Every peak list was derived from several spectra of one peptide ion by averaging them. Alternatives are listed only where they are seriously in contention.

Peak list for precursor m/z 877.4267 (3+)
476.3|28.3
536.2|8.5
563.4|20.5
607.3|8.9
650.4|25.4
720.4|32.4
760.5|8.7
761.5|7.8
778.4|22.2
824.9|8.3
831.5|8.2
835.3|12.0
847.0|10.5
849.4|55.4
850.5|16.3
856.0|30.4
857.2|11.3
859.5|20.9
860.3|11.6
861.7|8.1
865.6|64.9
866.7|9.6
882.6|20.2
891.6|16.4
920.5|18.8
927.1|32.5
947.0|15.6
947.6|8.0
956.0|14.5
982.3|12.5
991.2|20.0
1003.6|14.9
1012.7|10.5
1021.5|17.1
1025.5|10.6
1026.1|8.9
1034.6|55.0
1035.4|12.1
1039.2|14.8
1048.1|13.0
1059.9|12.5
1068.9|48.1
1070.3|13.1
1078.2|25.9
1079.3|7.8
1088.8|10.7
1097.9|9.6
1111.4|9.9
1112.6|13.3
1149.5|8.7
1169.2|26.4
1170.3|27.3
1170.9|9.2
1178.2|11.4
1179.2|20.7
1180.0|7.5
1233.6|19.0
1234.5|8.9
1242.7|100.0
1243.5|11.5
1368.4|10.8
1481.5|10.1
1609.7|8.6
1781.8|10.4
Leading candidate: LC[+57.0215]YVALDFEQELQTAAQSSSLEK (very strong)
Mods: carbamidomethylation on C2
Chemical formula: C114H180N28O41S
Calculated monoisotopic mass: 2629.2581 Da
Explained intensity: 74%
Bond coverage: 18 of 22
Protein match: Actin (act1, P10989)
Organism: Schizosaccharomyces pombe
Fragment assignments:
476.3 → y_4
536.2 → b_4
563.4 → y_5
607.3 → b_5
650.4 → y_6
720.4 → b_6
760.5 → y_14²⁺ or y_7-H2O
778.4 → y_7
824.9 → y_15²⁺
831.5 → y_8-H2O
835.3 → b_7
847.0 → b_14-H2O²⁺
849.4 → y_8
850.5 → y_8 iso1
856.0 → b_14²⁺
882.6 → b_15-H2O²⁺
891.6 → b_15²⁺
920.5 → y_9
927.1 → b_16²⁺
947.0 → y_17-H2O²⁺
956.0 → y_17²⁺
991.2 → b_17²⁺
1003.6 → y_18-H2O²⁺ or y_10-H2O
1012.7 → y_18²⁺
1021.5 → y_10
1025.5 → b_18-H2O²⁺
1034.6 → b_18²⁺
1039.2 → y_19-H2O²⁺
1048.1 → y_19²⁺
1068.9 → b_19-H2O²⁺
1078.2 → b_19²⁺
1097.9 → y_20²⁺
1111.4 → b_9
1112.6 → b_20-H2O²⁺
1149.5 → y_11
1169.2 → b_21-H2O²⁺
1178.2 → b_21²⁺
1179.2 → y_21²⁺
1233.6 → b_22-H2O²⁺
1242.7 → b_22²⁺
1609.7 → b_13
1781.8 → b_15

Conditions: Derived from Schizosaccharomyces pombe. Precursor fragmentation: CID. Fragments were measured at unit resolution, so match them within 0.5 m/z.